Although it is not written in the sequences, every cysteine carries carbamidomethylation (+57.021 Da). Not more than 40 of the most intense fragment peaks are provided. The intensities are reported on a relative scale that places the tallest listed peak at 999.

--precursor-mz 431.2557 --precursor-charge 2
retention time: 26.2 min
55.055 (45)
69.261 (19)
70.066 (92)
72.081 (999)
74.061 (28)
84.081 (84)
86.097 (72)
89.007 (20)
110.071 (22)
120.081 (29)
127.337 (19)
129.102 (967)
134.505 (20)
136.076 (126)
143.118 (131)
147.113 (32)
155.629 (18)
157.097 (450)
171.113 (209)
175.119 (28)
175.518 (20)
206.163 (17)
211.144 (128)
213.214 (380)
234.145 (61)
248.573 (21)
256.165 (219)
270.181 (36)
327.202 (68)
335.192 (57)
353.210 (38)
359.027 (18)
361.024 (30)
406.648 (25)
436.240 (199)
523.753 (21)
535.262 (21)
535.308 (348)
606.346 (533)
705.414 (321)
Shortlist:
1. GVVAVTTSK	0.99
PTMs: none
Molecular formula: C37H68N10O13
Precursor mass error: +0.1 ppm
Matched intensity: 80%
Bonds covered: 7 of 8
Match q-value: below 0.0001
Protein: Aldose reductase (CNAG_02722, J9VHS0)
Organism: Cryptococcus neoformans
Precursor neutral mass: 860.497 Da
Order not shown by the fragments: G1-V2
Interpreted peaks: 147.113 (y1 +K), 234.145 (y2 +S), 335.192 (y3 +T), 436.240 (y4 +T), 535.308 (y5 +V), 606.346 (y6 +A), 705.414 (y7 +V), 353.210 (y7(2+)), 157.097 (b2 +GV), 256.165 (b3 +V), 327.202 (b4 +A), 129.102 (a2), 143.118 (VA-28 internal), 171.113 (VA internal), 270.181 (VVA internal), 72.081 (Imm-V), 74.061 (Imm-T), 84.081 (Imm-K-17)

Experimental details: The specimen is from Cryptococcus neoformans VNI. Proteins were digested with trypsin. For these measurements the instrument was Q Exactive HF.